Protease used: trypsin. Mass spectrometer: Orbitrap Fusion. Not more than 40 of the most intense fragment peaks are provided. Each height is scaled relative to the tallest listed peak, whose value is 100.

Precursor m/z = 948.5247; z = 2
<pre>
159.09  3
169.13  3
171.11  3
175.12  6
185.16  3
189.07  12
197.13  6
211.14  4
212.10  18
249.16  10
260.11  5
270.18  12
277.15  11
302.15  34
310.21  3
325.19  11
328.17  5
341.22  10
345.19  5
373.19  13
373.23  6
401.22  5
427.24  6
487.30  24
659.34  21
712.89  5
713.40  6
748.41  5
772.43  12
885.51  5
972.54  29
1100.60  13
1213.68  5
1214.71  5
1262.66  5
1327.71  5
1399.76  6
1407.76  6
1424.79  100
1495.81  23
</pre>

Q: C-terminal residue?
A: Residue: arginine (R).

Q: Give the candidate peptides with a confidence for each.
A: MGLVAPNLQSLIGDAVAAR (99%)

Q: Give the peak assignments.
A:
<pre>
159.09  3 unknown
169.13  3 unknown
171.11  3 int. GL
175.12  6 y1
185.16  3 unknown
189.07  12 b2
197.13  6 unknown
211.14  4 unknown
212.10  18 int. PN
249.16  10 unknown
260.11  5 unknown
270.18  12 int. GLV
277.15  11 unknown
302.15  34 b3
310.21  3 unknown
325.19  11 int. PNL
328.17  5 unknown
341.22  10 int. GLVA
345.19  5 unknown
373.19  13 unknown
373.23  6 unknown
401.22  5 b4
427.24  6 unknown
487.30  24 y5
659.34  21 y7
712.89  5 y14++
713.40  6 unknown
748.41  5 y15++
772.43  12 y8
885.51  5 y9
972.54  29 y10
1100.60  13 y11
1213.68  5 y12
1214.71  5 unknown
1262.66  5 unknown
1327.71  5 y13
1399.76  6 unknown
1407.76  6 y14-NH3
1424.79  100 y14
1495.81  23 y15
</pre>

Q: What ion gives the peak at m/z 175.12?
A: The peak at m/z 175.12 belongs to y1, i.e. the last residue (R), charge 1+.

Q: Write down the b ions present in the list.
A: b2, b3 and b4.

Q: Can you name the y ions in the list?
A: y1, y5, y7, y8, y9, y10, y11, y12, y13, y14 and y15.

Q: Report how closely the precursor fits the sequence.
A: Using the theoretical m/z of 948.5222, one obtains an error of +2.6 ppm.